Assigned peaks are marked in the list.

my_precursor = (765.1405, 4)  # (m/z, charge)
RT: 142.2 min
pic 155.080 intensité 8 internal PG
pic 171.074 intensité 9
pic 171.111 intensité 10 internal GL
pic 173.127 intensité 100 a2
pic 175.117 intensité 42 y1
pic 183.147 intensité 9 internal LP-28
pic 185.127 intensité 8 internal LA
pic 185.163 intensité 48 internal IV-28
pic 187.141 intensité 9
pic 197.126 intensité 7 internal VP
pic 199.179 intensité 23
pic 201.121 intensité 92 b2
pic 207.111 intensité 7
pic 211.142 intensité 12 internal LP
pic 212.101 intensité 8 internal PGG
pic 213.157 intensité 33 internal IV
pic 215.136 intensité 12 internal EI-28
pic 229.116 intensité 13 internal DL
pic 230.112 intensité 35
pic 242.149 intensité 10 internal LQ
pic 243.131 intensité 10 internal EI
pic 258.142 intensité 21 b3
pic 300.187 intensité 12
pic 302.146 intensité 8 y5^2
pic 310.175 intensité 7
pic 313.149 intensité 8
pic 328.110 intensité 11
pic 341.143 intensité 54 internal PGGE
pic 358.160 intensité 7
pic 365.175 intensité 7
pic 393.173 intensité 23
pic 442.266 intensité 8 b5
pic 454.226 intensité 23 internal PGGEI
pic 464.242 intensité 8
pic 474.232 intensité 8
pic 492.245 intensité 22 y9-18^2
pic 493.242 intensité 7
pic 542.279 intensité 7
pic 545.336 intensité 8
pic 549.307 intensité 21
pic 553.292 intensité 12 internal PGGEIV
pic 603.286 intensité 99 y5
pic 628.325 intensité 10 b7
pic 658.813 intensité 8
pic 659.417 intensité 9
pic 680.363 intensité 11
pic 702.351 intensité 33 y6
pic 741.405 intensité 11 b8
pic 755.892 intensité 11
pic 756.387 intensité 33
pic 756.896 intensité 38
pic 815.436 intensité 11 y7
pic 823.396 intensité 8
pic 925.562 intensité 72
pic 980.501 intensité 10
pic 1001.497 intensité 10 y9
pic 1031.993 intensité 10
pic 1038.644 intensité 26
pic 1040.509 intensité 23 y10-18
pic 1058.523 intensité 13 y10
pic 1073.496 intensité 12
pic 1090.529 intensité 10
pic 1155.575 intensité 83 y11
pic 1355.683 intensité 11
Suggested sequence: TVGLAADLLQSM[Oxidation]GMSVAQLPGGEIVPAMER
Probability: 0.45
Not ruled out: TVGLAADLLQSMGM[Oxidation]SVAQLPGGEIVPAMER (confidence 0.40)
Precursor neutral mass: 3056.533 Da

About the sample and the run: Cleaved with trypsin. Tandem mass spectra were obtained on Q Exactive.